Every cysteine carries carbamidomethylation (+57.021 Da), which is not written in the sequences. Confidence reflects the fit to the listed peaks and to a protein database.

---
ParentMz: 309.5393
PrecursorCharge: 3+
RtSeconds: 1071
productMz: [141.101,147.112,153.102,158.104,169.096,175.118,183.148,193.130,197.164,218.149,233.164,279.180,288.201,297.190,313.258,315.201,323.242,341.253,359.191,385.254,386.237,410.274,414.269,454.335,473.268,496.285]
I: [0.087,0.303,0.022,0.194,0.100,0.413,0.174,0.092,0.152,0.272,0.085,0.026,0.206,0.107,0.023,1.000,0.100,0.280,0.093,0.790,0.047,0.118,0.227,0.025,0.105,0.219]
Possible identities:
  KVLISAPAK	0.50
  KVIISAPAK	0.50
Labelled peaks for the leading candidate:
* 141.10 = internal-AP-CO
* 147.11 = y(1)
* 158.10 = y(3)^2
* 169.10 = internal-AP
* 218.15 = y(2)
* 297.19 = y(3)-H2O
* 313.26 = a(3)
* 315.20 = y(3)
* 323.24 = b(3)-H2O
* 341.25 = b(3)
* 386.24 = y(4)
* 454.34 = b(4)
* 473.27 = y(5)

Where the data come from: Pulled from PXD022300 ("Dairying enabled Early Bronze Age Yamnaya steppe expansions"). Sample conditions: organism: Homo sapiens; material: dental calculus (ancient). The digestion used trypsin. Instrument: Q Exactive HF.